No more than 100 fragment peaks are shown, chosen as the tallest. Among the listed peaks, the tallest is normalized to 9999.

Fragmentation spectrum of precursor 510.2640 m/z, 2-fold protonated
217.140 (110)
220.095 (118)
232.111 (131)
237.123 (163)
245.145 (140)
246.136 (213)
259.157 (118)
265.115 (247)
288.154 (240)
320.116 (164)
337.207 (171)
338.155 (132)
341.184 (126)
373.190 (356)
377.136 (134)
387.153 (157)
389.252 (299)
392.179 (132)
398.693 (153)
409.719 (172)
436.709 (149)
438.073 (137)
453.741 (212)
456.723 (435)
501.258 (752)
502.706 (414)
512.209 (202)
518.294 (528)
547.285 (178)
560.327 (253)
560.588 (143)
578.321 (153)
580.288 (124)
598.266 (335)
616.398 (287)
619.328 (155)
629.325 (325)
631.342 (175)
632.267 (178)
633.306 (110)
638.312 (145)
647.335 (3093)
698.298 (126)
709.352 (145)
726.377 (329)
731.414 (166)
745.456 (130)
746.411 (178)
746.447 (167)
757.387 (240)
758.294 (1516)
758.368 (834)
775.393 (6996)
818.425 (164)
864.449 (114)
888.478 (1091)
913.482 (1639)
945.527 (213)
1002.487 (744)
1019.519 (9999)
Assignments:
- y2, 389.25
- y3, 518.29
- y4, 647.34
- y5, 775.39
- y6, 888.48
- b3, 373.19
- y4-H2O, 629.33
- y5-H2O, 757.39
- y5-NH3, 758.37
- p-H2O++, 501.26
- p, 1019.52
- internal QEE, 387.15
Putative peptide: MLQEEK[hydroxyisobutyryl]R
Est. probability: 90%
Runners-up: n/a
Modifications: hydroxyisobutyrylation on K6
Elemental formula: C42H74N12O15S
Precursor mass error: +1.7 ppm
Intensity explained: 67%
Bonds covered: 5 of 6
Source protein: Mitochondrial potassium channel (Ccdc51, Q3URS9)
Protein positions: 154-160
Organism: Mus musculus
Measured neutral mass: 1018.513 Da

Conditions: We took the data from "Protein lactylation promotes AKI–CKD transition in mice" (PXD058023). Sample from Mus musculus. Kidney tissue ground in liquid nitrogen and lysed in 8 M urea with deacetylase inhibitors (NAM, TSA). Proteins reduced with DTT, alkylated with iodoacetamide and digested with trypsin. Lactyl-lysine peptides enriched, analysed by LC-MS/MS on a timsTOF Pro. Sample conditions: material: kidney. Digestion protease: trypsin. Acquisition instrument: timsTOF Pro. These are deconvoluted peaks, so an ion of higher charge, the precursor included, can appear at its 1+ m/z.